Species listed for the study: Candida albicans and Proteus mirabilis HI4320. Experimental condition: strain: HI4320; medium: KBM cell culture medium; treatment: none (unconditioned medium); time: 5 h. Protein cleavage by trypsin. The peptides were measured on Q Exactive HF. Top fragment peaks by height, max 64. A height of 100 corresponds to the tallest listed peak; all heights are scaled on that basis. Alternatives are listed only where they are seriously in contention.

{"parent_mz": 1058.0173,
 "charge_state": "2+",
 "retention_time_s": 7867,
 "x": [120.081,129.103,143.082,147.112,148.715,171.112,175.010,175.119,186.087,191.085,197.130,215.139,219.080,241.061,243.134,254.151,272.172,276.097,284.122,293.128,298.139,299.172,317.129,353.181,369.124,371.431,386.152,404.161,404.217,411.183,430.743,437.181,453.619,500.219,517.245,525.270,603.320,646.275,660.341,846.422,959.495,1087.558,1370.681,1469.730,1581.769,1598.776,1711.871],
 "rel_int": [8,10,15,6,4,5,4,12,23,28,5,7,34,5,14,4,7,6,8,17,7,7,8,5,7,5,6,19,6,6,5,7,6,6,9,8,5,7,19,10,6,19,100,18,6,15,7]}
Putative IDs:
1. SMGQIEVPADQLWGAQTQR - 0.99
PTMs: none
Elemental formula: C90H143N27O30S
Calculated monoisotopic mass: 2114.0215 Da
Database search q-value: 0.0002
Taxon: Proteus mirabilis
Observed mass: 2114.020 Da
Order not fixed by the main ion series: S1-M2, P8-D10, A15-Q18
Ions assigned: 175.12 (y(1) +R), 603.32 (y(5)), 660.34 (y(6) +G), 846.42 (y(7) +W), 959.50 (y(8) +L), 1087.56 (y(9) +Q), 1370.68 (y(12) +PAD), 1469.73 (y(13) +V), 1598.78 (y(14) +E), 1711.87 (y(15) +I), 219.08 (b(2) +SM), 276.10 (b(3) +G), 404.16 (b(4) +Q), 517.25 (b(5) +I), 646.28 (b(6) +E), 1581.77 (y(14)-NH3), 386.15 (b(4)-H2O), 500.22 (b(5)-NH3), 191.09 (a(2)), 186.09 (internal GQ), 197.13 (internal VP), 215.14 (internal IE-CO), 243.13 (internal IE), 284.12 (internal PAD), 299.17 (internal GQI), 317.13 (internal MGQ)